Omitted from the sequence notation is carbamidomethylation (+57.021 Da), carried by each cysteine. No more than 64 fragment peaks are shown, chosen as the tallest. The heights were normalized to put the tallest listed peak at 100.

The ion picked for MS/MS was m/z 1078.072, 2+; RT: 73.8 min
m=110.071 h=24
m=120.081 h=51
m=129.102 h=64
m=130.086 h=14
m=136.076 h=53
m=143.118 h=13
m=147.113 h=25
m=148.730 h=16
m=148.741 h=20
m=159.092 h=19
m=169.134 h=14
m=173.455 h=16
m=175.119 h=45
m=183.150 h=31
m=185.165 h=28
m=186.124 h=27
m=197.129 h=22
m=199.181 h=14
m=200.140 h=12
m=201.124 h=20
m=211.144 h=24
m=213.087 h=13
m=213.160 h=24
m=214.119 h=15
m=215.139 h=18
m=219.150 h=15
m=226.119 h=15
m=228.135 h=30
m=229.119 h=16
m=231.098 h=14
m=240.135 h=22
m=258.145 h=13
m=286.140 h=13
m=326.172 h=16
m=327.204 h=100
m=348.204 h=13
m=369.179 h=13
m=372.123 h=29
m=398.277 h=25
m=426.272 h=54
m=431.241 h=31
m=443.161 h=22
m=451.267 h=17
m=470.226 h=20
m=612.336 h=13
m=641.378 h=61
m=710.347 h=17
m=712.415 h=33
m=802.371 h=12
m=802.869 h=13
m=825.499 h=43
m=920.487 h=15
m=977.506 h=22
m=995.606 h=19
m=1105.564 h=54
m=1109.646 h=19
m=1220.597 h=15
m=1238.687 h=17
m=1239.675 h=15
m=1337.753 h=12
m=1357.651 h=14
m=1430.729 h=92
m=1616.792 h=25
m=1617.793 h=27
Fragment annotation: 327.204 -> b3, 1430.729 -> y14, 426.272 -> b4, 1105.564 -> y11, 136.076 -> Y immonium, 175.119 -> y1, 185.165 -> a2, 1617.793 -> y16 M+1, 398.277 -> a4, 1616.792 -> y16, 213.160 -> b2, 240.135 -> internal-ISG-H2O, 977.506 -> y9, 470.226 -> internal-PISGD, 710.347 -> y6, 451.267 -> y3, 326.172 -> internal-PID, 920.487 -> y8, 226.119 -> internal-AGP, 1220.597 -> y12, 258.145 -> internal-ISG, 286.140 -> internal-IDG
Suggested sequence: VINVLGEPIDGAGPISGDLYR
Conf.: 99%
Molecular formula: C96H155N25O31 | Cleavages seen: 12 of 20 | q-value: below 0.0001 | Measured neutral mass: 2154.129 Da | Order taken from the database: V1-I2, G6-E7, P8-I9, G11-A12, P14-I15, S16-D18, L19-Y20

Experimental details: Sample conditions: organism: mouse cecal microbiota; treatment: 100% U-13C glucose labelling; medium: deoxygenated M9 medium with 0.3 g/L sodium thioglycolate; setting: anaerobic incubation. Protease for the digest: trypsin. These are HCD spectra acquired on Orbitrap Fusion Lumos.